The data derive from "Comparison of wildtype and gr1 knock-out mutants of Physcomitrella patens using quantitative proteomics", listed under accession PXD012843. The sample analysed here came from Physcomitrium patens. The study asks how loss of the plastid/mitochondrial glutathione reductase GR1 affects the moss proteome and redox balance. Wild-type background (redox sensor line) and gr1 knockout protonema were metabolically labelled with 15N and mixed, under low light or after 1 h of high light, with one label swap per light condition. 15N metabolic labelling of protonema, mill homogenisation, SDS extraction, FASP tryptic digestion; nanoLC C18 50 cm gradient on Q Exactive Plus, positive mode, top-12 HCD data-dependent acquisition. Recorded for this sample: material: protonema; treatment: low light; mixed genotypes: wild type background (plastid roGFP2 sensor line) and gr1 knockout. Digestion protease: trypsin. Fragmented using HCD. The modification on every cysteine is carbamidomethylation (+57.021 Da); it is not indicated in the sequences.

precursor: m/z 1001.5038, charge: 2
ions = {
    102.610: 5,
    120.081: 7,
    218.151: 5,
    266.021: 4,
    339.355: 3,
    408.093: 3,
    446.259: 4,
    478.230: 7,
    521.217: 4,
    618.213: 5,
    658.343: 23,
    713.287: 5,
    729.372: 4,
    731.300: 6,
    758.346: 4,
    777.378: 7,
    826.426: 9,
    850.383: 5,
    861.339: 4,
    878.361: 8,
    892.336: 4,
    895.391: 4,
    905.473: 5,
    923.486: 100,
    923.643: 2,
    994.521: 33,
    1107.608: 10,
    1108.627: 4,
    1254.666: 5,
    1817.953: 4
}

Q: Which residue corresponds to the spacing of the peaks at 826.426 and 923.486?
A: The observed gap, 97.060, agrees with the residue mass of proline (P), 97.053.

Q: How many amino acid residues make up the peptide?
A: Its length is 19 residues.

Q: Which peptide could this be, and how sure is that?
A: LFDSNGNFIAPPAPDVEAK
ID confidence: 99%

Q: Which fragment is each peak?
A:
120.08	immonium F
218.15	y2
446.26	y4
478.23	internal PPAPD
658.34	y6
729.37	y7
731.30	b7-NH3
826.43	y8
878.36	b8-NH3
895.39	b8
905.47	y9-H2O
923.49	y9
994.52	y10
1107.61	y11
1254.67	y12

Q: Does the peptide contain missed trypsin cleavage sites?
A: Missed cleavages: none.

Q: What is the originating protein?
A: Phosphate transporter (LOC112275027, A0A2K1IPB6), residues 262 to 280.

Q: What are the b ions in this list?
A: b8.